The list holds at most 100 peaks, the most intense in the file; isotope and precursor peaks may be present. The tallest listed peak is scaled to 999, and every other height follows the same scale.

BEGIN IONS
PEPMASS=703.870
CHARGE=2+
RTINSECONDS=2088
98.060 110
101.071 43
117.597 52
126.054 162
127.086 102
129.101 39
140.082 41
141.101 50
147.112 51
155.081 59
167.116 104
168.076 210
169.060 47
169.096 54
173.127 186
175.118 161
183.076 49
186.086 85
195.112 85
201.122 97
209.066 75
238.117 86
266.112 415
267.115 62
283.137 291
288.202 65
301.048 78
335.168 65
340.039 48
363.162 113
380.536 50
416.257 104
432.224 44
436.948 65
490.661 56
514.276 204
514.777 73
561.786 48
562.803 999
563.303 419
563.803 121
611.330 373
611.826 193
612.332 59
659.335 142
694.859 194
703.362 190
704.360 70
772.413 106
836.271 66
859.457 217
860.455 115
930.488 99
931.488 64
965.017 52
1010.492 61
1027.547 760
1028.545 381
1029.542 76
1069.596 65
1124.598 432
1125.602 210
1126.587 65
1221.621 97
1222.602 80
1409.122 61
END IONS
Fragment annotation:
mz,ion
175.118,y1 +R
288.202,y2 +I
416.257,y3 +Q
659.335,y5 +NE
859.457,y7 +SI
930.488,y8 +A
1027.547,y9 +P
514.276,y9++
1124.598,y10 +P
562.803,y10++
611.330,y11++ +P
186.086,b2 +QG
283.137,b3 +P
168.076,b2-H2O
169.060,b2-NH3
266.112,b3-NH3
363.162,b4-NH3
101.071,a1
694.859,prec-H2O++
127.086,internal GP-CO
141.101,internal PA-CO
155.081,internal GP
167.116,internal PP-CO
169.096,internal PA
173.127,internal SI-CO
195.112,internal PP
201.122,internal SI
267.115,b3-NH3 isotope
514.777,y9++ isotope
563.303,y10++ isotope
563.803,y10++ 2nd isotope
860.455,y7 isotope
931.488,y8 isotope
1028.545,y9 isotope
1029.542,y9 2nd isotope
1125.602,y10 isotope
Call: QGPPPASINEQIR (0.99)
Modified residues: none | Calculated monoisotopic mass: 1405.7314 Da | Bonds covered: 9 of 12 | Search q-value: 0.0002 | Source protein: Polymerase nucleotidyl transferase domain-containing protein (NITMOv2_1696, A0A0K2GAX1) | Residues: 148-160 | Protein's organism: Nitrospira moscoviensis | Residues whose order the peaks leave open: Q1-G2, S7-I8, N9-E10

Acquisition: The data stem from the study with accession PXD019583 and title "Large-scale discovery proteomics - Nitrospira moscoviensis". Source organism: Nitrospira moscoviensis. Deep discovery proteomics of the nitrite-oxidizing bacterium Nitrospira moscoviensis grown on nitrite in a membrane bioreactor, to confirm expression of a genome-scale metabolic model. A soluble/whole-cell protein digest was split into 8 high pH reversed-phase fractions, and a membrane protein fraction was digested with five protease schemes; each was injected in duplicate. Recorded for this sample: run type: fraction series; strain: M-1; genome: NZ_CP011801.1; material: cells; medium: NOB mineral salts medium with nitrite; setting: membrane bioreactor, steady state; extract: soluble protein fraction, high pH reversed-phase fractionated; fraction: high pH fraction 2. Digestion was done with trypsin. The measurements were made on Q Exactive.